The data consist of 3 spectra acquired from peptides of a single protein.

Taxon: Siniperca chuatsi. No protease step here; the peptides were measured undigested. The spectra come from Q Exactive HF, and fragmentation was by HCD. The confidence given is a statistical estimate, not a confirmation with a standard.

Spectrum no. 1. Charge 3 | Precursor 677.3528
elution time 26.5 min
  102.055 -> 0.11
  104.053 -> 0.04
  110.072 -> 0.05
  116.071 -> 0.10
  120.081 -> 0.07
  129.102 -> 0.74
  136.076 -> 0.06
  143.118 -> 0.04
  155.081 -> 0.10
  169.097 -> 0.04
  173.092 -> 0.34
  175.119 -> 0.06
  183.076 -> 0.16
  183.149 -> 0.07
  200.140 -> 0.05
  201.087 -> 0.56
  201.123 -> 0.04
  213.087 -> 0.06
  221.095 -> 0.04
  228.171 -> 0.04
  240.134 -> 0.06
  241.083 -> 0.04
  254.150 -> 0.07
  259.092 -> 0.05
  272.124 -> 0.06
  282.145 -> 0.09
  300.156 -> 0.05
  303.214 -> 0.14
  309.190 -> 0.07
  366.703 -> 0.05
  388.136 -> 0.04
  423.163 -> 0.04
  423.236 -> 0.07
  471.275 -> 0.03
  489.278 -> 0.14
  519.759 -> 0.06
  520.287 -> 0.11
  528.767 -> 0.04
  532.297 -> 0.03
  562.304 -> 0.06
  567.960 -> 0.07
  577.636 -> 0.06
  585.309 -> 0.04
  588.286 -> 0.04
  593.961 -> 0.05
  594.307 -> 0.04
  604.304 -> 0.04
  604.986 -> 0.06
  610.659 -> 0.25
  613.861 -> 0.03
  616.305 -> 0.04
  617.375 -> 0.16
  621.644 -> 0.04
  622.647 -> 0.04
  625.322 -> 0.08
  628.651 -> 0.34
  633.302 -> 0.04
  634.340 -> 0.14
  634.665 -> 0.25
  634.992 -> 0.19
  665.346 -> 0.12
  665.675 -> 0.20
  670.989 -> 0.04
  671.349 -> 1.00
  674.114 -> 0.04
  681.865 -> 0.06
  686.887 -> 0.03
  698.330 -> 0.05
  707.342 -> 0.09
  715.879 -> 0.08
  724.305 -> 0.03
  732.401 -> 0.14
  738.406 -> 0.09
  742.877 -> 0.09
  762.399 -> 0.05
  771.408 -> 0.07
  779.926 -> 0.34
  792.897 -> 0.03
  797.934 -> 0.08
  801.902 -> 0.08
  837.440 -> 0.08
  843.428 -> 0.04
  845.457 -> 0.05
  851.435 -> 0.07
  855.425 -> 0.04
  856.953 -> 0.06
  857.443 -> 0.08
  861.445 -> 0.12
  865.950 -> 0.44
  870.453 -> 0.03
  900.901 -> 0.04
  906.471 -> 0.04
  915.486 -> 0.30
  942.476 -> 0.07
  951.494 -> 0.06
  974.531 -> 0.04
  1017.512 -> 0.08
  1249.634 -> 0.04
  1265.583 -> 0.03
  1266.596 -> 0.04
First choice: EAVGDWRKNIEDKADRK
Conf.: very high
Peak identities:
* 102.06 = a1
* 129.10 = y1-H2O
* 173.09 = a2
* 183.08 = b2-H2O
* 200.14 = int. KA
* 201.09 = b2
* 272.12 = int. VGD
* 282.15 = b3-H2O
* 300.16 = b3
* 303.21 = y2
* 309.19 = y5²⁺
* 366.70 = y6²⁺
* 489.28 = y4
* 519.76 = b9-H2O²⁺
* 528.77 = b9²⁺
* 577.64 = y14³⁺
* 585.31 = b10²⁺
* 610.66 = y15³⁺
* 617.38 = y5
* 634.34 = y16³⁺
* 671.35 = prec-H2O³⁺
* 686.89 = y11²⁺
* 698.33 = b12-H2O²⁺
* 707.34 = b12²⁺
* 732.40 = y6
* 771.41 = y12-NH3²⁺
* 779.93 = y12²⁺
* 837.44 = y13²⁺
* 843.43 = y7-H2O
* 856.95 = y14-H2O²⁺
* 857.44 = y14-NH3²⁺
* 861.45 = y7
* 865.95 = y14²⁺
* 906.47 = y15-H2O²⁺
* 915.49 = y15²⁺
* 942.48 = b8
* 974.53 = y8

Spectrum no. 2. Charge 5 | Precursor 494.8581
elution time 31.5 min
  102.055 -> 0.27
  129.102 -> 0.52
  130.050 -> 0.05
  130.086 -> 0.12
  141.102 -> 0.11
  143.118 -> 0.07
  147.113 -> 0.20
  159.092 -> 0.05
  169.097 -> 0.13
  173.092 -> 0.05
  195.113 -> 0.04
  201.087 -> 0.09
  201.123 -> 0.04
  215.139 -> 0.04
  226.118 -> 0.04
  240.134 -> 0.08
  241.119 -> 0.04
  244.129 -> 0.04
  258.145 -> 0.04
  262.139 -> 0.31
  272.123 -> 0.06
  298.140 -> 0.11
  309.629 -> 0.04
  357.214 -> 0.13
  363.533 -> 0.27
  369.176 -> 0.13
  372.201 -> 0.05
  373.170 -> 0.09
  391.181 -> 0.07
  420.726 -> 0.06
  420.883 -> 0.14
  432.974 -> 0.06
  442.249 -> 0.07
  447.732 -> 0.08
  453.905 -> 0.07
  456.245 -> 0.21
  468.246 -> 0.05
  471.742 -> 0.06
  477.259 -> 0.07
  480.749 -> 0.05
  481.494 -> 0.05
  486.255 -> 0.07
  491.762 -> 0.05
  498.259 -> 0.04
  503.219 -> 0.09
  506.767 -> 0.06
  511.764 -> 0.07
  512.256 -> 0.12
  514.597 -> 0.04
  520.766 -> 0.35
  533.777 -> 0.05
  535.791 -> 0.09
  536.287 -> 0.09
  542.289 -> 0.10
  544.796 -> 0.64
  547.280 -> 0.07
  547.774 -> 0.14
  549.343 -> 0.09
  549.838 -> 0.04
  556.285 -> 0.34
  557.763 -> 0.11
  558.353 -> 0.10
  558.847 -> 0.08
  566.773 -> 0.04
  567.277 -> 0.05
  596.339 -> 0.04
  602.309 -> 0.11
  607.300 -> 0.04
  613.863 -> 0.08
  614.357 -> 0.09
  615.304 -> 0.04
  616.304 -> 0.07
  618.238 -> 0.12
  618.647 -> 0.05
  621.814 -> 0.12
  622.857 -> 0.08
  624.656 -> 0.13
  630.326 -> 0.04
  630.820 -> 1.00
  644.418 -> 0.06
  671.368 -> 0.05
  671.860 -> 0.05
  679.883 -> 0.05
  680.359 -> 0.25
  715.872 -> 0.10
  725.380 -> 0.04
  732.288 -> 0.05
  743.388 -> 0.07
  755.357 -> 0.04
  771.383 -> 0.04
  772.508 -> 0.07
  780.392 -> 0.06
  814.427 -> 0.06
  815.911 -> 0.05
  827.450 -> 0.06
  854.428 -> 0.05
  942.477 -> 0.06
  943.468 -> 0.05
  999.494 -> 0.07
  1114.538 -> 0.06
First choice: KEVKEEPAEAVGDWRKNIEDK
Conf.: very high
Peak identities:
* 102.06 = E immonium
* 129.10 = y1-H2O
* 130.09 = y1-NH3
* 141.10 = int. PA-CO
* 147.11 = y1
* 159.09 = W immonium
* 169.10 = int. PA
* 173.09 = int. AE-CO
* 201.09 = int. AE
* 240.13 = b2-H2O
* 241.12 = b2-NH3
* 244.13 = y2-H2O
* 258.15 = b2
* 262.14 = y2
* 272.12 = int. AEA
* 298.14 = int. EPA
* 357.21 = b3
* 363.53 = y8³⁺
* 369.18 = int. PAEA
* 372.20 = b6²⁺
* 373.17 = y3-H2O
* 391.18 = y3
* 420.73 = b7²⁺
* 420.88 = y10³⁺
* 447.73 = b8-NH3²⁺
* 453.91 = y11³⁺
* 456.25 = b8²⁺
* 468.25 = int. PAEAV
* 486.26 = y4-H2O
* 511.76 = b9-H2O²⁺
* 512.26 = b9-NH3²⁺
* 520.77 = b9²⁺
* 535.79 = y8-H2O²⁺
* 536.29 = y8-NH3²⁺
* 544.80 = y8²⁺
* 547.28 = b10-H2O²⁺
* 547.77 = b10-NH3²⁺
* 556.29 = b10²⁺
* 596.34 = b5-H2O
* 602.31 = y9²⁺
* 621.81 = y10-H2O²⁺
* 630.82 = y10²⁺
* 680.36 = y11²⁺
* 715.87 = y12²⁺
* 725.38 = b6-H2O
* 743.39 = b6
* 771.38 = y13-H2O²⁺
* 780.39 = y13²⁺
* 815.91 = y14²⁺
* 854.43 = b15-NH3²⁺

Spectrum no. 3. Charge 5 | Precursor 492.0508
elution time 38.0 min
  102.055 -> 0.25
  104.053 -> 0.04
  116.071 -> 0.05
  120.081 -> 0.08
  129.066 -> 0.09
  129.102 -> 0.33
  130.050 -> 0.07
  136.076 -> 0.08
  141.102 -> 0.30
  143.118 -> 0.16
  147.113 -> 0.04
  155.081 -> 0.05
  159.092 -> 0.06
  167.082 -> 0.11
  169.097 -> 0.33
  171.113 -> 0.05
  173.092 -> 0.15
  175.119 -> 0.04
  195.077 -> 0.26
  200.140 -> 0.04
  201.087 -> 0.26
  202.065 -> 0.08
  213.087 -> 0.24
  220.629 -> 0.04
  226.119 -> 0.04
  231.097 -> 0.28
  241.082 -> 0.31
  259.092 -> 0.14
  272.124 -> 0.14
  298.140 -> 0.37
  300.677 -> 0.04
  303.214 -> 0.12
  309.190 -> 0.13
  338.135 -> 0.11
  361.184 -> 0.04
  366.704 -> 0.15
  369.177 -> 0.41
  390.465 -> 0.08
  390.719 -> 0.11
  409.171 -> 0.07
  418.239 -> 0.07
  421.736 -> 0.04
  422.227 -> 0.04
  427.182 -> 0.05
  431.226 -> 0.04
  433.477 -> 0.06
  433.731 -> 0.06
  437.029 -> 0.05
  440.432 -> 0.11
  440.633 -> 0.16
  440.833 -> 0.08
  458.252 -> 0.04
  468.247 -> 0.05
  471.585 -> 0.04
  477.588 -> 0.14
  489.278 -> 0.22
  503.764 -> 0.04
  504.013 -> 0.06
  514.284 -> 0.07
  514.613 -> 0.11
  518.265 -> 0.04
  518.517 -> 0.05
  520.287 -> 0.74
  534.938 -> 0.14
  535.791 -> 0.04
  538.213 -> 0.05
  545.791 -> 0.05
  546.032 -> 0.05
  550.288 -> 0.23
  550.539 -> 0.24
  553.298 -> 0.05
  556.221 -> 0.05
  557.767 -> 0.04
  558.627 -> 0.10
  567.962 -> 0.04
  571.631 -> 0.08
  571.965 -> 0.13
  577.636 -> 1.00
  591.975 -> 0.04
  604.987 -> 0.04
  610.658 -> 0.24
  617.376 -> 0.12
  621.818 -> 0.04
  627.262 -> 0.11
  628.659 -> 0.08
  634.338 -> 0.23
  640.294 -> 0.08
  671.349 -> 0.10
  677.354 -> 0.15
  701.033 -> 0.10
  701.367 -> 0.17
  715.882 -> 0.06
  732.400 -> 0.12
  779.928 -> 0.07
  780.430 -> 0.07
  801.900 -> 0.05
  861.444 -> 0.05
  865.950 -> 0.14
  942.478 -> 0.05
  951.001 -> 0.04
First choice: EEPAEAVGDWRKNIEDKADRK
Conf.: very high
Peak identities:
* 102.06 = a1
* 129.10 = y1-H2O
* 141.10 = int. PA-CO
* 143.12 = int. AV-CO
* 147.11 = y1
* 159.09 = W immonium
* 169.10 = int. PA
* 171.11 = int. AV
* 173.09 = int. AE-CO
* 200.14 = int. KA
* 201.09 = int. AE
* 231.10 = a2
* 241.08 = b2-H2O
* 259.09 = b2
* 272.12 = int. AEA
* 298.14 = int. EPA
* 300.68 = y5-NH3²⁺
* 303.21 = y2
* 309.19 = y5²⁺
* 338.14 = b3-H2O
* 366.70 = y6²⁺
* 369.18 = int. PAEA
* 409.17 = b4-H2O
* 418.24 = y3
* 427.18 = b4
* 431.23 = y7²⁺
* 440.43 = y19⁵⁺
* 440.63 = y19⁵⁺+i
* 440.83 = y19⁵⁺+2i
* 468.25 = int. PAEAV
* 489.28 = y4
* 520.29 = y12³⁺
* 538.21 = b5-H2O
* 556.22 = b5
* 558.63 = y13³⁺
* 577.64 = y14³⁺
* 610.66 = y15³⁺
* 617.38 = y5
* 627.26 = b6
* 634.34 = y16³⁺
* 677.35 = y17³⁺
* 701.03 = y18³⁺
* 701.37 = y18³⁺+i
* 732.40 = y6
* 779.93 = y12²⁺
* 780.43 = y12²⁺+i
* 861.44 = y7
* 865.95 = y14²⁺
* 951.00 = y16²⁺

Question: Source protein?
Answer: Troponin I (B9VJM2).

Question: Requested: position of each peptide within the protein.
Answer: KEVKEEPAEAVGDWRKNIEDK (141-161), EEPAEAVGDWRKNIEDKADRK (145-165), EAVGDWRKNIEDKADRK (149-165).

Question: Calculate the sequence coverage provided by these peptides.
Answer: Of the 171 residues in the protein, the peptides cover 25, or 15%.